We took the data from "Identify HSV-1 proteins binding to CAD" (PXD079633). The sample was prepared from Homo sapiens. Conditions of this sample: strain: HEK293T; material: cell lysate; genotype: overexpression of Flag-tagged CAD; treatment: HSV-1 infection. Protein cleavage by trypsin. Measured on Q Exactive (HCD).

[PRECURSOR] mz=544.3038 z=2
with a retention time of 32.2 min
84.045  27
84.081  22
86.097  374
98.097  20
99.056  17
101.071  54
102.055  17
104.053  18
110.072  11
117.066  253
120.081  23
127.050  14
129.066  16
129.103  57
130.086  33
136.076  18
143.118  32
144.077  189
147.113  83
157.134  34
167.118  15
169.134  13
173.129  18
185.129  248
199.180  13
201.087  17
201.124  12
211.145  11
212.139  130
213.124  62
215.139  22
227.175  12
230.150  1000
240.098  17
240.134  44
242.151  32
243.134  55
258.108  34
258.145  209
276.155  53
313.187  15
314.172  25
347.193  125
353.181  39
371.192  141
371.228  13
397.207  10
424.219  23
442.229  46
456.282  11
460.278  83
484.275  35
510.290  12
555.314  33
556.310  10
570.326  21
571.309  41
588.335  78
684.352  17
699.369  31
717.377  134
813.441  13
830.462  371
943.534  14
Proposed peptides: {"(cam)-SILEQLAEK": 0.70}
Neutral mass: 1086.593 Da
Matched peaks:
E-H2O immonium: 84.045
K-NH3 immonium: 84.081
L/I immonium: 86.097
Q immonium: 101.071
E immonium: 102.055
a(1): 117.066
y(1)-H2O: 129.103
y(1)-NH3: 130.086
y(1): 147.113
internal-LA-CO: 157.134
internal-LA: 185.129
internal-IL-CO: 199.180
internal-AE: 201.087
internal-LE-CO: 215.139
internal-IL: 227.175
a(2): 230.150
internal-EQ-H2O: 240.098
b(2)-H2O: 240.134
internal-QL: 242.151
internal-LE: 243.134
internal-EQ: 258.108
b(2): 258.145
y(2): 276.155
internal-QLA: 313.187
internal-LAE: 314.172
y(3): 347.193
internal-LEQ-H2O: 353.181
internal-LEQ: 371.192
b(3): 371.228
internal-EQLA: 442.229
y(4): 460.278
internal-ILEQ: 484.275
y(5)-H2O: 570.326
y(5)-NH3: 571.309
y(5): 588.335
y(6)-H2O: 699.369
y(6): 717.377
y(7)-NH3: 813.441
y(7): 830.462